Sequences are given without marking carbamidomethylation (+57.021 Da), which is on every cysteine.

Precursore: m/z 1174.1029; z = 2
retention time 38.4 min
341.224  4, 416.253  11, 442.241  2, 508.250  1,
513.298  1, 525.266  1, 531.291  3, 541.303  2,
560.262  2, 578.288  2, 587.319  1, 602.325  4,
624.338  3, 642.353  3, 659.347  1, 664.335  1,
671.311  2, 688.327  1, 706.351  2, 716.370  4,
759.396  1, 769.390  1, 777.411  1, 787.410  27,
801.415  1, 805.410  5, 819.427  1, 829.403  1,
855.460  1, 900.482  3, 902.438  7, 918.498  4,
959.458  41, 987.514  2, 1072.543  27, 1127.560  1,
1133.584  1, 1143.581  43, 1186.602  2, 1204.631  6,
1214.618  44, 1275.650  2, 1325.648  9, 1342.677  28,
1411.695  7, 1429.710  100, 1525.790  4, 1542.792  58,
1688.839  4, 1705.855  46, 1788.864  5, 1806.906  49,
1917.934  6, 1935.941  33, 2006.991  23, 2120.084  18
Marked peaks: 341.224 b3 | 531.291 y5 | 541.303 b5 | 602.325 y6 | 624.338 b6-H2O | 642.353 b6 | 706.351 y15-H2O++ | 716.370 y7 | 769.390 y8-H2O | 787.410 y8 | 805.410 b7 | 900.482 b8-H2O | 902.438 y9 | 918.498 b8 | 959.458 y10 | 987.514 b9-H2O | 1072.543 y11 | 1133.584 b10 | 1143.581 y12 | 1186.602 b11-H2O | 1204.631 b11 | 1214.618 y13 | 1275.650 b12 | 1325.648 y14-NH3 | 1342.677 y14 | 1411.695 y15-H2O | 1429.710 y15 | 1542.792 y16 | 1688.839 y17-NH3 | 1705.855 y17 | 1806.906 y18 | 1917.934 y19-H2O | 1935.941 y19 | 2006.991 y20 | 2120.084 y21
Candidates, best first: {"VQLAETYLSQAALGDANADAIGR": "99%"}
Modified residues: none | Monoisotopic mass: 2346.1816 Da | Cleavages seen: 17 of 22 | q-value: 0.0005

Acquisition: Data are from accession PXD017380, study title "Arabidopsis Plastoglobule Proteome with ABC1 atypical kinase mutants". Sample from Arabidopsis thaliana. Sample details: strain: Col-0; time: 2.5 weeks growth; medium: soil, 16 hour photoperiod. Digestion was done with trypsin. The instrument was Q Exactive.